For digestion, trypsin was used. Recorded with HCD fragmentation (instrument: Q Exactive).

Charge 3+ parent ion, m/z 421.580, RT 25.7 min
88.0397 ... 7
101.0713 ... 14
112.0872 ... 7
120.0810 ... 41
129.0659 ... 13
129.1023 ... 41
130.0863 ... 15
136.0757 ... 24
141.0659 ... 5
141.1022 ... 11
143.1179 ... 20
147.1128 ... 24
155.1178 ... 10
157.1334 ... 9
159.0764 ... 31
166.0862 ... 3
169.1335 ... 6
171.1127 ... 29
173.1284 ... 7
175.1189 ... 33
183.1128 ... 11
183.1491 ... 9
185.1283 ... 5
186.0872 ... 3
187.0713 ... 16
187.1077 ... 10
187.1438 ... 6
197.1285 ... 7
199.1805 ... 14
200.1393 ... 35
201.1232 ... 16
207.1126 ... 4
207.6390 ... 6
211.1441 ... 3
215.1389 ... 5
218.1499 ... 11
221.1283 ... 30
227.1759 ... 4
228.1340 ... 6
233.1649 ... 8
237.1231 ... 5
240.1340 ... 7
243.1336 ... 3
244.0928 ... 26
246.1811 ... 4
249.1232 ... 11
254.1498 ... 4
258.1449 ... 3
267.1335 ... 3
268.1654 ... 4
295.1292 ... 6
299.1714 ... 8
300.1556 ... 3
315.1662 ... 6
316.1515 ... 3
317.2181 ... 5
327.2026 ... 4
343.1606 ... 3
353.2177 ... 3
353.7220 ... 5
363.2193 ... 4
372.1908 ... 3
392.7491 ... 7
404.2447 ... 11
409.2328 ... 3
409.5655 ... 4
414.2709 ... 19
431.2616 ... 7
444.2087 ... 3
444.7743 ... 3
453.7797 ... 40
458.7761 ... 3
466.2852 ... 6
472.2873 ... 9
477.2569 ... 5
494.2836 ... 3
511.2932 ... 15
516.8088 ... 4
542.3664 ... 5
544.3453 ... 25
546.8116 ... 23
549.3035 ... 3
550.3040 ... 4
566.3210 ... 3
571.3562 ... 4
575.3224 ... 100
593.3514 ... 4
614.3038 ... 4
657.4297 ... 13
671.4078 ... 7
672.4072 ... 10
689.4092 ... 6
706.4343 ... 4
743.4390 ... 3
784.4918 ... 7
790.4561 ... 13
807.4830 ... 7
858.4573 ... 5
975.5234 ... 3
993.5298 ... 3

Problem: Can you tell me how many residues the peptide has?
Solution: Peptide length = 11 residues.

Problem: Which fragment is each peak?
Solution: [(575.3224, "y10^2+"), (453.7797, "y7^2+"), (175.1189, "y1"), (171.1127, "b2"), (244.0928, "internal GAN(+0.98)"), (136.0757, "Imm-Y"), (546.8116, "y9^2+"), (143.1179, "a2"), (511.2932, "y8^2+"), (790.4561, "y6-17"), (404.2447, "y6^2+"), (112.0872, "Imm-R-17"), (807.4830, "y6"), (689.4092, "y5-17"), (477.2569, "y3-17"), (353.7220, "y5^2+"), (593.3514, "y4"), (706.4343, "y5"), (566.3210, "y10-18^2+"), (494.2836, "y3"), (343.1606, "internal GAN(+0.98)V"), (316.1515, "internal N(+0.98)VT"), (444.7743, "y7-18^2+")]

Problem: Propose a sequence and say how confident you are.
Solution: LGAN(+0.98)VTIVYRR (confident, 99%)

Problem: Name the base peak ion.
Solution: What appears at m/z 575.3224 is y10^2+, namely the last 10 residues (GANVTIVYRR), charge 2+.

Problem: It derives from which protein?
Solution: Glutamate synthase (NADPH), homotetrameric (gltA, B5Y9V0, Coprothermobacter proteolyticus), residues 298 to 308.